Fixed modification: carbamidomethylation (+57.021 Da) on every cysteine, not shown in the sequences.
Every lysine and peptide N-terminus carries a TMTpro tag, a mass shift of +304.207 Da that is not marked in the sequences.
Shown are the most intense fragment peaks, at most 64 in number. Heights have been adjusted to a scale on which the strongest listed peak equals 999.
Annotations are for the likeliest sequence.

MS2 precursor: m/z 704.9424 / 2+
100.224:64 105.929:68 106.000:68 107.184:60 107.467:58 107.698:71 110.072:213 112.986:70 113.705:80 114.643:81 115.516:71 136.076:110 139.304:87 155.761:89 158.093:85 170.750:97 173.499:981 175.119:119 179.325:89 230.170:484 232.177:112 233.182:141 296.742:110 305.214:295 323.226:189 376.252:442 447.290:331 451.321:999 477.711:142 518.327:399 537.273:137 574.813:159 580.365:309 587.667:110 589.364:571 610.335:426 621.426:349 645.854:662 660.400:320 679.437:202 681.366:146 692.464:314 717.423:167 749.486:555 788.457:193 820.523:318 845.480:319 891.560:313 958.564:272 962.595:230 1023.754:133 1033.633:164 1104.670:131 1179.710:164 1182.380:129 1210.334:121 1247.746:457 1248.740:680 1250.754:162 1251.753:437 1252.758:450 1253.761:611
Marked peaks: 451.321 = y1, 621.426 = y3, 692.464 = y4, 749.486 = y5, 820.523 = y6, 891.560 = y7, 962.595 = y8, 1033.633 = y9, 376.252 = b1, 447.290 = b2, 518.327 = b3, 589.364 = b4, 660.400 = b5, 717.423 = b6, 788.457 = b7, 845.480 = b8, 958.564 = b9, 305.214 = intact tag
Top candidate: AAAAAGAGLK
Match confidence: 0.99
Not ruled out: none close
Chemical formula: C50[13C]14H111N13[15N]4O17; Monoisotopic mass: 1407.8695 Da; Backbone bonds with an ion: 9 of 9; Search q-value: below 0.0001; Source protein: AHNAK nucleoprotein 2 (Ahnak2, A0A7N9VR94); Organism: Mus musculus; Residues the ladder does not order: none

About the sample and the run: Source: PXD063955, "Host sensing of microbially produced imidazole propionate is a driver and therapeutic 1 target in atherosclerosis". In terms of species, the sample is from Mus musculus. Enzyme: trypsin. Which instrument and fragmentation? Orbitrap Fusion and HCD.